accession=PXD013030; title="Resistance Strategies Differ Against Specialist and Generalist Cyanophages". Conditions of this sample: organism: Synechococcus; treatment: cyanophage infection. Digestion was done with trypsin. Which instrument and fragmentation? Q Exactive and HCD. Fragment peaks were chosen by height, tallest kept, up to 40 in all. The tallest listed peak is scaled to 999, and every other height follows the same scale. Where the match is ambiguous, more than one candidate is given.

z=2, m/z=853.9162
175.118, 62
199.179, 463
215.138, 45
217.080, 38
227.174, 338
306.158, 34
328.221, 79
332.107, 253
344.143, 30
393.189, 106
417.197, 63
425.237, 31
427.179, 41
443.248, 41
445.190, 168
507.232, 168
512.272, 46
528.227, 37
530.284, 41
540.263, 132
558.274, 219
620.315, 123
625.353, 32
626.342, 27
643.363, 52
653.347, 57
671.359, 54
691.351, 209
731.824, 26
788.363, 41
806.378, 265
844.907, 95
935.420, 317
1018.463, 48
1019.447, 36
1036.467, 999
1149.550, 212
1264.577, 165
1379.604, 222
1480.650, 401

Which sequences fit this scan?
LLTDDITEDALNSMR (prob. 99%)

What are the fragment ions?
175.118 [y1]; 199.179 [a2]; 215.138 [int. LT]; 217.080 [int. TD]; 227.174 [b2]; 306.158 [y2]; 328.221 [b3]; 332.107 [int. TDD]; 344.143 [int. DDI]; 393.189 [y3]; 425.237 [b4-18]; 443.248 [b4]; 445.190 [int. LTDD]; 507.232 [y4]; 540.263 [b5-18]; 558.274 [b5]; 620.315 [y5]; 643.363 [a6]; 653.347 [b6-18]; 671.359 [b6]; 691.351 [y6]; 731.824 [y13-18^2+]; 788.363 [y7-18]; 806.378 [y7]; 844.907 [precursor-18^2+]; 935.420 [y8]; 1018.463 [y9-18]; 1019.447 [y9-17]; 1036.467 [y9]; 1149.550 [y10]; 1264.577 [y11]; 1379.604 [y12]; 1480.650 [y13]